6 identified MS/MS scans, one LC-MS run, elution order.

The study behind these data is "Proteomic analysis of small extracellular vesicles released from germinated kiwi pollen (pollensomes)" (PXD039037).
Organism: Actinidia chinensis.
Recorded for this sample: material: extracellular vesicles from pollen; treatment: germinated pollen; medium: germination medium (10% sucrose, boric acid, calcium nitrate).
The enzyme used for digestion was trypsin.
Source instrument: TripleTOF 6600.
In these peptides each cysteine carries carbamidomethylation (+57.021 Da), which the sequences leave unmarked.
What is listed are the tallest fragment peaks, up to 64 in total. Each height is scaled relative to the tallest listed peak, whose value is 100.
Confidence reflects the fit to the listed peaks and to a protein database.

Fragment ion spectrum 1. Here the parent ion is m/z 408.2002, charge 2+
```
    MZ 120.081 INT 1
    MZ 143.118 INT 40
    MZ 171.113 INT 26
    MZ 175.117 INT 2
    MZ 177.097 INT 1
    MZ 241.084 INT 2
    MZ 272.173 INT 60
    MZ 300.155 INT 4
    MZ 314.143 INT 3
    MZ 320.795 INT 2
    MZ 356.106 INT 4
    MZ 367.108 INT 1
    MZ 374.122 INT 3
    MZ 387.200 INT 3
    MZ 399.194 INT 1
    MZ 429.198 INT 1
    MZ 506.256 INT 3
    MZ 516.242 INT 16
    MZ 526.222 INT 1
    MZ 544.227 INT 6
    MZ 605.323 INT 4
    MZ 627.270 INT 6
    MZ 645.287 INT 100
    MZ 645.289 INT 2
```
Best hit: GIEEDPR - 0.99
Precursor error: +4.6 ppm
Cleavages seen: 5 of 6
Organism: Actinidia chinensis
Peak assignments: 645.29 y5 | 272.17 y2 | 143.12 a2 | 171.11 b2 | 516.24 y4 | 627.27 y5-H2O | 544.23 b5 | 300.16 b3 | 374.12 int EED | 387.20 y3 | 314.14 y5-H2O^2+ | 175.12 y1 | 399.19 precursor-H2O^2+ | 429.20 b4 | 526.22 b5-H2O

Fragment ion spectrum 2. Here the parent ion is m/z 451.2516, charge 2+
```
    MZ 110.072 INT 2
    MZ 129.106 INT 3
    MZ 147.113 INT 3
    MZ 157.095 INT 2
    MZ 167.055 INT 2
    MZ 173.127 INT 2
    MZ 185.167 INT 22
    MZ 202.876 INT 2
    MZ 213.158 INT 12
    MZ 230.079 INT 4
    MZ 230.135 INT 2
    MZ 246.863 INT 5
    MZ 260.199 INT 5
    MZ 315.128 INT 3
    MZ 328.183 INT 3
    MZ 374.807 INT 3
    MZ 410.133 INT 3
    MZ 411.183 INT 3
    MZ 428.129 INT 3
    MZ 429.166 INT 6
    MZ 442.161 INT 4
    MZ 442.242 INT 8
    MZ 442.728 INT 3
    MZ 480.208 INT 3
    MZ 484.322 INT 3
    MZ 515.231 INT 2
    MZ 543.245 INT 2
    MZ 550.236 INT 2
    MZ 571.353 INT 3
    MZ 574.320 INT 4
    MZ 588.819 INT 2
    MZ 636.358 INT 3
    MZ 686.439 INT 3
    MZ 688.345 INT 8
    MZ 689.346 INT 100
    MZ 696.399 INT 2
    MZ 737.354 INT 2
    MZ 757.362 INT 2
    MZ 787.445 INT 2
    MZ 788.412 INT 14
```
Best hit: LVDAQDIK - 0.98
Precursor error: -3.3 ppm
Cleavages seen: 5 of 7
Peak assignments: 689.35 y6 | 185.17 a2 | 788.41 y7 | 213.16 b2 | 442.24 precursor-H2O^2+ | 260.20 y2 | 574.32 y5 | 147.11 y1 | 315.13 int DAQ | 328.18 b3

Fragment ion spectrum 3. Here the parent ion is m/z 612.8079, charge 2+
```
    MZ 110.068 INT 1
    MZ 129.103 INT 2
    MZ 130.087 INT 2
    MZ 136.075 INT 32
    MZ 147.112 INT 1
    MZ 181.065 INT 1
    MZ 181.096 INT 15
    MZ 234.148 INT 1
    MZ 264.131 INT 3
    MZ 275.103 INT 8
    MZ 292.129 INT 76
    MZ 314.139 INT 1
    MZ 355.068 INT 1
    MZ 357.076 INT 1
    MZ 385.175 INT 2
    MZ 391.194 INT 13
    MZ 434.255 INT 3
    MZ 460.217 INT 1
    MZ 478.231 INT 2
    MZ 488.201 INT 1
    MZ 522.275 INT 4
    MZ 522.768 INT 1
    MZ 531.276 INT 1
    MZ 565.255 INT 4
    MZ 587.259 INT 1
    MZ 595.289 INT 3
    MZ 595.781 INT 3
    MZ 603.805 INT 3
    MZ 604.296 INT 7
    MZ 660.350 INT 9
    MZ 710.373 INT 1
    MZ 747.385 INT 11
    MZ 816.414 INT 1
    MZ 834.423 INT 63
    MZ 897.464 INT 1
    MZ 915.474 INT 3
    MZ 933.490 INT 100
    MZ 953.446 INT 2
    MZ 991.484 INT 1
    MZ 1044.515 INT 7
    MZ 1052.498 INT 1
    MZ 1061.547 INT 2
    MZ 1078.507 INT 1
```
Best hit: YQVSSPESLSK - 0.99
Precursor error: -1.7 ppm
Cleavages seen: 8 of 10
Peak assignments: 933.49 y9 | 292.13 b2 | 834.42 y8 | 136.08 imm Y | 391.19 b3 | 747.39 y7 | 660.35 y6 | 275.10 b2-NH3 | 604.30 precursor-NH3^2+ | 1044.52 y10-NH3 | 522.28 y10-H2O^2+ | 565.26 b5 | 264.13 a2 | 603.81 precursor-H2O^2+ | 434.26 y4 | 915.47 y9-H2O | 129.10 y1-H2O | 1061.55 y10 | 478.23 b4 | 130.09 y1-NH3 | 147.11 y1 | 234.15 y2 | 522.77 y10-NH3^2+ | 531.28 y10^2+ | 816.41 y8-H2O | 460.22 b4-H2O | 991.48 b9 | 1078.51 b10

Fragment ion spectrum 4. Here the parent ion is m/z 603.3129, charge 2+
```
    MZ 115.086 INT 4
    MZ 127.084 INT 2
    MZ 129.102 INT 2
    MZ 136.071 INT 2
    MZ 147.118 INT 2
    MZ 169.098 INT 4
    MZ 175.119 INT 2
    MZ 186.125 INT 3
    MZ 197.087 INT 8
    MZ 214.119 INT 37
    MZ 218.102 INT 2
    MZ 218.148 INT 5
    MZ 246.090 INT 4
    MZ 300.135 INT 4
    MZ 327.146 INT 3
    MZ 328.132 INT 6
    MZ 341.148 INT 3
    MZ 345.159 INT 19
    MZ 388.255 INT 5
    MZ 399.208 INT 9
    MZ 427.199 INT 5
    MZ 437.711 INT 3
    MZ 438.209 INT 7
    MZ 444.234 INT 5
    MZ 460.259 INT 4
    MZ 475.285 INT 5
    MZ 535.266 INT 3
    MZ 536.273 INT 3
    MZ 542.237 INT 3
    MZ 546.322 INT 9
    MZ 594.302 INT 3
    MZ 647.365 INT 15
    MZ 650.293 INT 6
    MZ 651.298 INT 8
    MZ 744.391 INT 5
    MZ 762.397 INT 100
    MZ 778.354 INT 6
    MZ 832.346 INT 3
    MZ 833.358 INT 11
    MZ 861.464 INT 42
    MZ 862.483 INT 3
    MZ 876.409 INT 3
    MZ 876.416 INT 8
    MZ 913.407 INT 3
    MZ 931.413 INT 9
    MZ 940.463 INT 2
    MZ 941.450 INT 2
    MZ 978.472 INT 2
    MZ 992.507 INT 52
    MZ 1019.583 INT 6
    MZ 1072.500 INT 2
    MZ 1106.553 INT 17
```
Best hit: VNMVDTASGLAK - 0.99
Precursor error: -0.8 ppm
Cleavages seen: 9 of 11
Organism: Actinidia chinensis
Peak assignments: 762.40 y8 | 992.51 y10 | 861.46 y9 | 214.12 b2 | 345.16 b3 | 1106.55 y11 | 647.37 y7 | 546.32 y6 | 328.13 b3-NH3 | 744.39 y8-H2O | 218.15 y2 | 388.26 y4 | 427.20 b4-NH3 | 475.29 y5 | 246.09 int NM | 594.30 precursor-H2O^2+ | 186.13 a2 | 327.15 b3-H2O | 129.10 y1-H2O

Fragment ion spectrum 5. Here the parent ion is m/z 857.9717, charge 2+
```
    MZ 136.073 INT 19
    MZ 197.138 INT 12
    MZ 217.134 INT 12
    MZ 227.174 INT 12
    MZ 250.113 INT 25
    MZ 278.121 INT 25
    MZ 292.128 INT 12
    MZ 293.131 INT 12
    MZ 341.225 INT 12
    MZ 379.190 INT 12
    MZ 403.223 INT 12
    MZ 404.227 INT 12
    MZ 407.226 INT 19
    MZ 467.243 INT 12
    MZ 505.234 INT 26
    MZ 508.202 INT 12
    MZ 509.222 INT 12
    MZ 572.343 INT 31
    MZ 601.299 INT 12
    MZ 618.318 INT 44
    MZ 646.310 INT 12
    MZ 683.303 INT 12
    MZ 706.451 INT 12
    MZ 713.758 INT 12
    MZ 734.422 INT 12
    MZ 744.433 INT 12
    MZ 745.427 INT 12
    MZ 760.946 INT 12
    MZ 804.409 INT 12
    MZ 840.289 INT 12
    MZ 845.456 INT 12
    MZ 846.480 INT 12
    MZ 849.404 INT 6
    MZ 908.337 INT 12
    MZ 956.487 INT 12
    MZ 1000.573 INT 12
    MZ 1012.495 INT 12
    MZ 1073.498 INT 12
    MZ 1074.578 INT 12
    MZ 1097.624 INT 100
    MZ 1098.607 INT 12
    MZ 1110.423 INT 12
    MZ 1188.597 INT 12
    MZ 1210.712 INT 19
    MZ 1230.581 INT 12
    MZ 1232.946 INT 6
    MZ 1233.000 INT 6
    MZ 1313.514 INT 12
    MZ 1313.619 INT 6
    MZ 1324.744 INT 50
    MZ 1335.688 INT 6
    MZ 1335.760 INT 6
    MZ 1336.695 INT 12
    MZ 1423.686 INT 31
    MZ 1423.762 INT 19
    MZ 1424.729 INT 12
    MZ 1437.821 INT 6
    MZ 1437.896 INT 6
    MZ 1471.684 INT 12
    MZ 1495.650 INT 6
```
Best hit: NYLNLPSEIVPNTLK - 0.90
Precursor error: -0.8 ppm
Cleavages seen: 6 of 14
Peak assignments: 1097.62 y10 | 1324.74 y12 | 618.32 b5 | 572.34 y5 | 505.23 b4 | 136.07 imm Y | 1210.71 y11 | 601.30 b5-NH3 | 1000.57 y9 | 1336.70 b12-H2O | 1437.82 y13

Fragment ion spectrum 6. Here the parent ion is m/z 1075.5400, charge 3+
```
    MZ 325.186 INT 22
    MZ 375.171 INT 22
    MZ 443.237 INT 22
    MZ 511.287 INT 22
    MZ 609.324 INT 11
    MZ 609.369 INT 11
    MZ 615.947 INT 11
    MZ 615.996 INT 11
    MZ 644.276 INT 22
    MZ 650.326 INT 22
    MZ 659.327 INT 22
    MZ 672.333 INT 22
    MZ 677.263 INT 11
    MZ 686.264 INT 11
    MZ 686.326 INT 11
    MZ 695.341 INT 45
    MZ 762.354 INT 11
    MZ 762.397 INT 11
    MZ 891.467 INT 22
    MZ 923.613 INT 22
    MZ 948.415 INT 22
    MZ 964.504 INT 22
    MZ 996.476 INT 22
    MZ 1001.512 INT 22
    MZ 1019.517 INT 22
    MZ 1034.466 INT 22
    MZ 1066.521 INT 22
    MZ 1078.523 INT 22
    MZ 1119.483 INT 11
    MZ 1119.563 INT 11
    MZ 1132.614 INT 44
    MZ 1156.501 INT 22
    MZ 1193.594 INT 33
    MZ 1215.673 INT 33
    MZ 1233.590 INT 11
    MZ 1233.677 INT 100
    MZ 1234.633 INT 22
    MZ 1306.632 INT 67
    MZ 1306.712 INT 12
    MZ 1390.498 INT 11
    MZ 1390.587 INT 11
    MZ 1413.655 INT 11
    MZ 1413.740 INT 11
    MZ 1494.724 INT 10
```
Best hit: HSIGATQPVQLTPYNPDVLDESVLWTESK - 0.90
Precursor error: -1.7 ppm
Cleavages seen: 8 of 28
Organism: Actinidia chinensis
Peak assignments: 1233.68 b12 | 1306.63 y11 | 695.34 b7 | 1132.61 b11 | 1001.51 b10-H2O | 325.19 int QPV | 650.33 y5 | 891.47 b9 | 996.48 y17^2+ | 1019.52 b10 | 1078.52 y9